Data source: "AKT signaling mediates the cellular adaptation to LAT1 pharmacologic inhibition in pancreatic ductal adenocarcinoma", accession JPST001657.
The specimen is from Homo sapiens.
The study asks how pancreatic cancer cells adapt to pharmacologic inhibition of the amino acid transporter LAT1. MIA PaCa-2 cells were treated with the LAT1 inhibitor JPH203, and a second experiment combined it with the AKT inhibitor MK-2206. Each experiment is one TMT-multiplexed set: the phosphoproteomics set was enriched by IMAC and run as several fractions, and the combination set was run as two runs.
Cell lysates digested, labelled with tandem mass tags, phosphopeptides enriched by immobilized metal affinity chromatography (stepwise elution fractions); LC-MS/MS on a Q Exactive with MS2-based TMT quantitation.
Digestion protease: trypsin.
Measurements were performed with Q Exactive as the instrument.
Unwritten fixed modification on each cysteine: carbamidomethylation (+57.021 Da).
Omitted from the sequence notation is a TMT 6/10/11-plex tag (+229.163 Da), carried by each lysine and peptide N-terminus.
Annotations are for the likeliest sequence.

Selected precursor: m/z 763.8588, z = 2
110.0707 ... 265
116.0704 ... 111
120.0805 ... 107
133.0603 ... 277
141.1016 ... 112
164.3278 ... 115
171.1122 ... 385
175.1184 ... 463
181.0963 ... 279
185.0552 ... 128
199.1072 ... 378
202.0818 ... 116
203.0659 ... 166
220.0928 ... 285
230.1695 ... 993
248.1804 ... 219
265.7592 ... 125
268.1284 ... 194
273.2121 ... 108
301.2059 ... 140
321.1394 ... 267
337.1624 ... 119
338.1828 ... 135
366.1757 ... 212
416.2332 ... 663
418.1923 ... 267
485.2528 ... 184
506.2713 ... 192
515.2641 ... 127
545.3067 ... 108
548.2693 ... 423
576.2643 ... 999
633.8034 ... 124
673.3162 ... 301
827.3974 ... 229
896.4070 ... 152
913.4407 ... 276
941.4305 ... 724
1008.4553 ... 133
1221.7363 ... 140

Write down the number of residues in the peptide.
A total of 13 residues.

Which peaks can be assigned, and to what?
133.06,y1 +N
220.09,y2 +S
321.14,y3 +T
418.19,y4 +P
301.21,b1 +A
416.23,b2 +D
576.26,b3 +C
673.32,b4 +P
827.40,b6 +PG
941.43,b7 +N
202.08,y2-H2O
203.07,y2-NH3
273.21,a1
548.27,a3
913.44,a7
171.11,int. PT-CO
181.10,int. PT-H2O
199.11,int. PT
366.18,int. PPGN
230.17,whole tag

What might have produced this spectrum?
ADCPPGNPAPTSN
Probability: 0.99

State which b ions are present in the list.
b1, b2, b3, b4, b6 and b7.